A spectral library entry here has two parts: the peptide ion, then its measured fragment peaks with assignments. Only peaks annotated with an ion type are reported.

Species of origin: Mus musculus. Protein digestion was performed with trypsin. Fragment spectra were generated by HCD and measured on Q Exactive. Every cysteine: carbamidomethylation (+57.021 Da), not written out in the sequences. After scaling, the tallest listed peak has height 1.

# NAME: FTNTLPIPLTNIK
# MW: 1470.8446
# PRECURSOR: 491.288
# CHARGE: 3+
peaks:
120.081 [0.779] immonium F
129.102 [0.258] y1-18
130.087 [0.175] y1-17
147.113 [0.255] y1
221.128 [0.100] a2
249.124 [0.133] b2
260.198 [0.136] y2
311.173 [0.128] int(NTL-18)
312.192 [0.142] int(TLP)
329.182 [0.150] int(NTL)
343.215 [0.235] y6(2+)
374.240 [0.162] y3
426.234 [0.441] int(NTLP)
446.203 [0.328] b4-18
464.214 [0.309] b4
475.287 [0.428] y4
539.319 [0.249] int(PLTNI)
549.302 [0.132] a5
559.289 [0.227] b5-18
577.296 [0.112] b5
588.370 [0.316] y5
685.425 [1.000] y6
//
How sure: 99%

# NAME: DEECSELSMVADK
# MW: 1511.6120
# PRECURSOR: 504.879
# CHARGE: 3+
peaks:
129.102 [0.442] y1-18
130.087 [0.265] y1-17
133.043 [0.200] immonium C(cam)
147.113 [0.481] y1
191.085 [0.410] int(SM-28)
201.124 [0.092] int(LS)
203.121 [0.196] int(MV-28)
217.082 [0.754] a2
219.080 [0.514] int(SM)
231.116 [0.120] int(MV)
244.129 [0.125] y2-18
245.077 [0.788] b2
259.093 [0.098] int(EE)
262.139 [0.790] y2
272.070 [0.103] int(EC-18)
286.140 [0.133] int(VAD)
290.081 [0.177] int(EC)
318.147 [0.235] int(SMV)
333.177 [1.000] y3
356.110 [0.136] b3-18
359.104 [0.168] int(ECS-18)
374.118 [0.414] b3
377.111 [0.122] int(ECS)
432.246 [0.821] y4
534.154 [0.098] b4
563.286 [0.408] y5
650.317 [0.878] y6
763.405 [0.219] y7
//
How sure: 99%

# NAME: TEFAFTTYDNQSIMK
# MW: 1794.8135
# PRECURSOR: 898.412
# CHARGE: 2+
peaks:
120.081 [0.871] immonium F
129.103 [0.299] y1-18
136.076 [0.334] immonium Y
147.113 [0.296] y1
203.102 [0.487] a2
231.096 [1.000] b2
278.153 [0.103] y2
330.143 [0.072] int(NQS)
378.163 [0.402] b3
449.210 [0.098] b4
478.267 [0.134] y4
720.374 [0.233] y6
835.398 [0.240] y7
998.461 [0.296] y8
1099.491 [0.126] y9
1200.554 [0.240] y10
1347.618 [0.131] y11
//
How sure: 99%

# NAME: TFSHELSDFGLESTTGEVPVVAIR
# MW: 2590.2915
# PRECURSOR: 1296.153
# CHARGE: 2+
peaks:
175.119 [0.291] y1
197.103 [0.114] int(SH-28)
197.128 [0.055] int(VP)
221.129 [0.075] a2
225.099 [0.208] int(SH)
267.108 [0.181] int(HE)
288.203 [0.085] y2
296.196 [0.054] int(VPV)
354.140 [0.271] int(SHE)
359.240 [0.241] y3
362.182 [0.061] int(HEL-18)
367.233 [0.077] int(PVVA)
380.193 [0.055] int(HEL)
445.219 [0.191] a4
455.203 [0.205] b4-18
458.309 [0.139] y4
467.222 [0.100] int(SHEL)
473.214 [0.287] b4
574.261 [0.260] a5
584.249 [0.134] b5-18
602.257 [0.916] b5
637.403 [0.113] y6-17
654.430 [1.000] y6
687.341 [0.125] a6
697.325 [0.121] b6-18
715.338 [0.343] b6
753.498 [0.365] y7
784.361 [0.085] b7-18
802.372 [0.157] b7
882.537 [0.058] y8
899.392 [0.130] b8-18
917.397 [0.364] b8
939.564 [0.208] y9
1040.611 [0.224] y10
1064.470 [0.177] b9
1121.492 [0.112] b10
1128.580 [0.076] y21(2+)
1141.657 [0.234] y11
1228.690 [0.513] y12
1234.574 [0.162] b11
1287.147 [0.062] prec-18(2+)
1339.721 [0.077] y13-18
1357.729 [0.487] y13
1363.621 [0.119] b12
1470.819 [0.196] y14
1527.843 [0.721] y15
1674.907 [0.637] y16
1789.935 [0.309] y17
1838.798 [0.074] b17
1858.959 [0.065] y18-18
1876.976 [0.627] y18
1937.860 [0.077] b18
1990.059 [0.415] y19
2119.089 [0.191] y20
//
How sure: 99%